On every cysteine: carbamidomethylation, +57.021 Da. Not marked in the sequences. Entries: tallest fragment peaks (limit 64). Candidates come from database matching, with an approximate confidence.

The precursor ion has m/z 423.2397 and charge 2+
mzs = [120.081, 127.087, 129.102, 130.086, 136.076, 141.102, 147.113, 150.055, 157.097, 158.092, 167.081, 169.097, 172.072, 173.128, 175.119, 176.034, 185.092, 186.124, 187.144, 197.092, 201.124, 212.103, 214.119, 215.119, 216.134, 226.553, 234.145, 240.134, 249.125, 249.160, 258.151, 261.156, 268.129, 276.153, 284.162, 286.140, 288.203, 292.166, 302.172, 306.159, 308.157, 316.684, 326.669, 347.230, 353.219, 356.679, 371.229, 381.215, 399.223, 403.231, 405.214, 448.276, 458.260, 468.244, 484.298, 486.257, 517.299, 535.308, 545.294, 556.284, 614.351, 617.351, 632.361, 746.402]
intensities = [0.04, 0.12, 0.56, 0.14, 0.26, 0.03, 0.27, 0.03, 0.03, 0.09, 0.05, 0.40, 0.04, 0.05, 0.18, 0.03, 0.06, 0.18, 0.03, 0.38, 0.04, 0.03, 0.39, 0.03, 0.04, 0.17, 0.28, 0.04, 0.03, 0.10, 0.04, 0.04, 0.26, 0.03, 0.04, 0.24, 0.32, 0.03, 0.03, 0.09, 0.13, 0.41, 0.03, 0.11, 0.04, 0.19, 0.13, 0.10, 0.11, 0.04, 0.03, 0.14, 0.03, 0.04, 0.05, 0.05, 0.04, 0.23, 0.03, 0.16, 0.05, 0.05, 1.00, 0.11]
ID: VNPSTISK [almost certain, 99%]
Mass error: -0.7 ppm
Share of listed intensity explained: 62%
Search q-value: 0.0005
Species: Fervidobacterium pennivorans
Residues whose order the peaks leave open: none
Peak identities:
mz,ion
129.102,y1-H2O
130.086,y1-NH3
147.113,y1
157.097,PS-CO internal
167.081,PS-H2O internal
173.128,IS-CO internal
185.092,PS internal
186.124,a2
197.092,b2-NH3
201.124,IS internal
212.103,NP internal
214.119,b2
216.134,y2-H2O
234.145,y2
268.129,PST-H2O internal
284.162,STI-H2O internal
286.140,PST internal
302.172,STI internal
316.684,y6(2+)
347.230,y3
399.223,PSTI internal
448.276,y4
486.257,PSTIS internal
517.299,y5-H2O
535.308,y5
614.351,y6-H2O
632.361,y6
746.402,y7

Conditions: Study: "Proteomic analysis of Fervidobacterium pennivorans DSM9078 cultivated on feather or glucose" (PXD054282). The sample analysed here came from Fervidobacterium pennivorans DSM 9078. The sample: strain: DSM 9078; genome: CP003260. Digest: trypsin. Measured on Orbitrap Exploris 480.